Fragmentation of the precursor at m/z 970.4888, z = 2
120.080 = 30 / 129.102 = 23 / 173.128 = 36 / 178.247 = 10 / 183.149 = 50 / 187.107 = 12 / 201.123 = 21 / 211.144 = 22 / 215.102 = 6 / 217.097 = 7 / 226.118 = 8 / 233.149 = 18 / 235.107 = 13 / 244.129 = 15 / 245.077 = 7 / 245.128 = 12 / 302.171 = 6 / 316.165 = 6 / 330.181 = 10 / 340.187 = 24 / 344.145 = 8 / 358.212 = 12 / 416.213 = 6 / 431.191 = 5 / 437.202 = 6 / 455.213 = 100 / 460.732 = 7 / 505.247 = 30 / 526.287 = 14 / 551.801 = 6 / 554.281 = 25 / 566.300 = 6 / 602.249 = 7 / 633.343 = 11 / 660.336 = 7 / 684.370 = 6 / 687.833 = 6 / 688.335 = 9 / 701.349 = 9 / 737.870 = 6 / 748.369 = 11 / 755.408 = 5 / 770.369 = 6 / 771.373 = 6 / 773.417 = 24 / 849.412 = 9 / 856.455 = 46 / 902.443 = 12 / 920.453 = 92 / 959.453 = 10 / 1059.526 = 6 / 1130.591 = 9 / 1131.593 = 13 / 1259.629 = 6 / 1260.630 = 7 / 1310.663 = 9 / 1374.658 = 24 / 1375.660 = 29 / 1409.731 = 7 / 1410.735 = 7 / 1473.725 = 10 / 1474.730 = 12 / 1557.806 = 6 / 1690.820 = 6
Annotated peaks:
* 233.149 = y(2)
* 416.213 = b(4)
* 660.336 = b(6)
* 773.417 = b(7)
* 920.453 = b(8)
* 460.732 = b(8)²⁺
* 1130.591 = b(10)
* 1259.629 = b(11)
* 1374.658 = b(12)
* 687.833 = b(12)²⁺
* 1473.725 = b(13)
* 302.171 = y(3)-H2O
* 755.408 = b(7)-H2O
* 856.455 = b(8)-CH4SO
* 902.443 = b(8)-H2O
* 1310.663 = b(12)-CH4SO
* 1409.731 = b(13)-CH4SO
* 340.187 = internal PIE
* 344.145 = internal EDV
* 358.212 = internal PFL
* 455.213 = internal PIED
* 505.247 = internal PFLM[Oxidation]
* 554.281 = internal PIEDV
* 701.349 = internal PIEDVF
* 120.080 = Imm-F
* 688.335 = b(12)²⁺+i
* 1260.630 = b(11)+i
* 1375.660 = b(12)+i
* 1410.735 = b(13)-CH4SO+i
* 1474.730 = b(13)+i
Proposed peptides: {"ATDKPFLM[Oxidation]PIEDVFSIT": "confident, 99%"}
Modifications: oxidation on M8 | Theoretical neutral mass: 1938.9649 Da | Bonds covered: 9 of 16 | Protein match: Elongation factor Tu (tuf, A0A2G9IHV0) | Residues: 207-223 | Neutral mass: 1938.963 Da | Cleavage: one end was not made by the enzyme

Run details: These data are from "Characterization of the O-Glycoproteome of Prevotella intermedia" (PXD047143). Origin (species): Prevotella intermedia ATCC 25611 = DSM 20706. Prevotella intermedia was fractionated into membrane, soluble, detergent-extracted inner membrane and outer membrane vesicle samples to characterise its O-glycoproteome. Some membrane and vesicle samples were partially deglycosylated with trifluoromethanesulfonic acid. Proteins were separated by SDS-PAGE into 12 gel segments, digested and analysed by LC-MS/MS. Recorded for this sample: strain: ATCC 25611. Protease used: trypsin. Analysis was carried out on Orbitrap Fusion Lumos.